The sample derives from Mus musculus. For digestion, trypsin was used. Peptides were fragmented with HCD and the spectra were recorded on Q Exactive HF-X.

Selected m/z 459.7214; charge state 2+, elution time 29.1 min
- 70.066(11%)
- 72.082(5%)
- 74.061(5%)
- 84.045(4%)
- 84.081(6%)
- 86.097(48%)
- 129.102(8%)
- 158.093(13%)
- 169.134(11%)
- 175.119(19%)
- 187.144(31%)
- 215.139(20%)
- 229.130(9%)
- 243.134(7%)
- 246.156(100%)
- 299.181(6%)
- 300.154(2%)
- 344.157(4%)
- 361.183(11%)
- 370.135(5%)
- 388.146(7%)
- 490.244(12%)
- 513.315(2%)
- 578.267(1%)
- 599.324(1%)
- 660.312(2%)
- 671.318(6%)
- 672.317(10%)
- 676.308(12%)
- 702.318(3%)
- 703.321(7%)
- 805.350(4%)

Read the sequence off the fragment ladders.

Precursor at m/z 459.7214 and 2+, hence neutral mass 917.428 Da.

From a start of water plus a proton (19.018), the y ions read from the C-terminal end:
y1 175.119: +156.101 = R
y 490.244: +315.125 = tentatively E + W, order unknown
y 676.308: +186.064 = tentatively W, or A + D, or E + G, order unknown
y 805.350: +129.042 = E
Last y -> MH+ (whole peptide): 113.09 = L/I

Start at 1.007 (a proton) and follow the b series from the N-terminus:
b2 243.134: +242.127 = tentatively E + L/I, or K + N, order unknown
b3 300.154: +57.020 = G

The complement of y 490.244 lies 129.04 from b 300.154: E

Result: LEGE<gap 315.125>R, incomplete where a mass is shown. L stands for leucine or isoleucine, which have the same mass.

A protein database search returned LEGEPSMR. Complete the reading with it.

315.125 = PSM (calculated 315.125)
Peptide mass: 917.428 Da (calculated).

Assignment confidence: 0.99
Fragment assignments: imm L/I 86.10, a2 215.14, y1 175.12, y1-NH3 158.09, y6 676.31, y4 490.24, imm P 70.07, b2 243.13, imm E-H2O 84.05, y7 805.35, b3 300.15